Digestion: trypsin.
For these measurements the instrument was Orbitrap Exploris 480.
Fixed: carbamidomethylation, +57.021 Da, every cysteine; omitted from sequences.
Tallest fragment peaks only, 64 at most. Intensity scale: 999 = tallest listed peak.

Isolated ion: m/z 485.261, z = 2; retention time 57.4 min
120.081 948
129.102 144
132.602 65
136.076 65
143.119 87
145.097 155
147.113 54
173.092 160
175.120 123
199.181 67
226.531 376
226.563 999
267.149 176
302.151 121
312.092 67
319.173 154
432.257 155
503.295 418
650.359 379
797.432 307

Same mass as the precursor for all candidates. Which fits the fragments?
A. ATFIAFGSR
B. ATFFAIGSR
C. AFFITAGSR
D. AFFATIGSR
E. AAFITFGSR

B, i.e. ATFFAIGSR. Matches among the b and y ions: 5 for A, 7 for B, 2 for C, 3 for D and 2 for E.

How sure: 99%
Fragment ions:
120.081 F immonium
145.097 a2
173.092 b2
175.120 y1
302.151 b3-H2O
319.173 y3
432.257 y4
503.295 y5
650.359 y6
797.432 y7